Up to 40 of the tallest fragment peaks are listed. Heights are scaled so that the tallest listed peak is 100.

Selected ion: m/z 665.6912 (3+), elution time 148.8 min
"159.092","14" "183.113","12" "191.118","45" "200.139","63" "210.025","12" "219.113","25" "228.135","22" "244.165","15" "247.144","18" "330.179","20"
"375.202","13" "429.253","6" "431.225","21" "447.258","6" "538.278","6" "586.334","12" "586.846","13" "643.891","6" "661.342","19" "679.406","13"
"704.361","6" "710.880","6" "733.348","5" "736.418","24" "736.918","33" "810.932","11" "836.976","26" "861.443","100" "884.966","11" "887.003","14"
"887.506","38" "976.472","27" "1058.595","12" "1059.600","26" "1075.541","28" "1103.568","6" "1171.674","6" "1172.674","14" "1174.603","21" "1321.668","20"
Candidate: NLFSLVFVVDPSTSEGRK 0.90
Formula: C90H143N23O28
Calculated mass: 1994.0473 Da
Precursor error: +2.2 ppm
Matched intensity: 50%
Cleavages seen: 8 of 17
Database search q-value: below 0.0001
Annotated peaks:
200.14	a2
228.14	b2
247.14	internal VF
330.18	y6-18^2
375.20	b3
431.23	y8^2
447.26	internal FSLV
538.28	y10^2
661.34	y12^2
710.88	y13^2
810.93	y15^2
861.44	y8
976.47	y9
1075.54	y10
1174.60	y11
1321.67	y12

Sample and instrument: Organism(s): Caenorhabditis elegans. Sample details: material: whole worms; extract: tryptic digest of worm lysate. The peptides result from digestion with trypsin. Run on Q Exactive.